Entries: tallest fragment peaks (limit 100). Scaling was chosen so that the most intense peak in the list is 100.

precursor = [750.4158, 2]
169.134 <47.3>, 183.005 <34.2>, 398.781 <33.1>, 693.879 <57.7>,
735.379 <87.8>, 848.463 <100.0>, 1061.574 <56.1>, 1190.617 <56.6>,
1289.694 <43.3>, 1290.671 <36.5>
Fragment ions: y8 at 735.379, y9 +L at 848.463, y11 +NV at 1061.574, y12 +E at 1190.617, y13 +V at 1289.694, y14²⁺ +P at 693.879
Match: IPVENVLGGVGNGFK (90%)
PTMs: none
Elemental formula: C68H110N18O20
Theoretical neutral mass: 1498.8144 Da
Mass error: +1.8 ppm
Residues the ladder does not order: N5-V6, G8-K15

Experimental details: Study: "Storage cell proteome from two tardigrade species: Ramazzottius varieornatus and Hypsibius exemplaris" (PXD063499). Organisms in this study: Ramazzottius varieornatus and Hypsibius exemplaris. The sample: material: storage cells; treatment: starved 48 h. The peptides result from digestion with trypsin. Note that the data were acquired on Orbitrap Exploris 480 with HCD fragmentation.